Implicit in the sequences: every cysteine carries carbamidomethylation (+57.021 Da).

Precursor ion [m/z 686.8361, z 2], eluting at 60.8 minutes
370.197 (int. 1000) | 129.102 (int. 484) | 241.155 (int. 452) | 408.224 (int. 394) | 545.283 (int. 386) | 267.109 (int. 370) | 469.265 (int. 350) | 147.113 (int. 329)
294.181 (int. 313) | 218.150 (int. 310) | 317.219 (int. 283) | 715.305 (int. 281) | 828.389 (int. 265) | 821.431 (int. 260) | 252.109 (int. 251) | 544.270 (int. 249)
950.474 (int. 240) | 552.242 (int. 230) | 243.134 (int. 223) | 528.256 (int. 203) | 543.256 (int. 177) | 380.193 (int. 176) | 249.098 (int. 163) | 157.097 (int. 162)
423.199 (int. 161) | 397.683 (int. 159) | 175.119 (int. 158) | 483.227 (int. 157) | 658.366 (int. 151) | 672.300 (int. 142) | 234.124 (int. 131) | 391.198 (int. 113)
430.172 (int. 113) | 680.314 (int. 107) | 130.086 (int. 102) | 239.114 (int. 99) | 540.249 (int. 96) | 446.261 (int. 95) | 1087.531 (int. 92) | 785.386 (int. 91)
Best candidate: (+43.01)-LEHEYIHNFK (prob. 99%)
Backbone bonds with an ion: 9 of 9
Observed mass: 1371.658 Da
Stretches of unproven order: none
Interpreted peaks: 129.102 (a1), 130.086 (y1-NH3), 147.113 (y1), 157.097 (b1), 239.114 (internal EH-CO), 249.098 (internal EH-H2O), 252.109 (internal HN), 267.109 (internal EH), 294.181 (y2), 391.198 (y3-NH3), 408.224 (y3), 423.199 (b3), 430.172 (internal HEY), 483.227 (b7^2), 528.256 (y4-NH3), 540.249 (b8^2), 543.256 (internal HEYI), 544.270 (y8^2), 545.283 (y4), 552.242 (b4), 658.366 (y5), 715.305 (b5), 821.431 (y6), 828.389 (b6), 950.474 (y7), 1087.531 (y8)

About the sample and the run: Sample organism: Homo sapiens. Conditions of this sample: clinical group: histologically normal; time: fetal; material: brain; extract: basic reversed-phase peptide fractionation; method: basic reversed-phase fractionation, LTQ Orbitrap Elite; fraction: 02. Proteins were digested with trypsin. The fragments were produced by HCD.